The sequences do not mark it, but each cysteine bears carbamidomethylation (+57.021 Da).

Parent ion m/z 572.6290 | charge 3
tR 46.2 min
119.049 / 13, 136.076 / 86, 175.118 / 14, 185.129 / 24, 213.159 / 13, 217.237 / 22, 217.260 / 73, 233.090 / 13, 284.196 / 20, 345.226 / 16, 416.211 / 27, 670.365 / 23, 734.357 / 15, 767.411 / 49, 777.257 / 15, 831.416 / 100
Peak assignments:
y1: 175.118
b2: 185.129
int VL: 213.159
b3: 284.196
y3: 345.226
y8(2+): 416.211
y7-CH4SO: 670.365
y7: 734.357
y8-CH4SO: 767.411
y8: 831.416
Suggested sequence: IAVLTSGGDAPGM(ox)NAAVR 90%
Modifications: oxidation on M13; Chemical formula: C71H122N22O25S; Theoretical neutral mass: 1714.8672 Da; Mass error: -1.2 ppm; Share of listed intensity explained: 58%; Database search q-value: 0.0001; Taxon: Streptococcus mutans; Neutral mass: 1714.865 Da; Order not fixed by the main ion series: I1-A2, L4-A10, G12-A15, A16-V17

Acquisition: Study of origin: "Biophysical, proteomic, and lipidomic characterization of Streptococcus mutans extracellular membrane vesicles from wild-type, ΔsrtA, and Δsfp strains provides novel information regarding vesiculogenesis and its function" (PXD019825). Sample: Streptococcus mutans serotype C. Sample conditions: material: cytoplasmic membrane; medium: Terleckyj defined medium; genotype: sfp deletion. The proteins underwent trypsin digestion. Instrument | Q Exactive HF.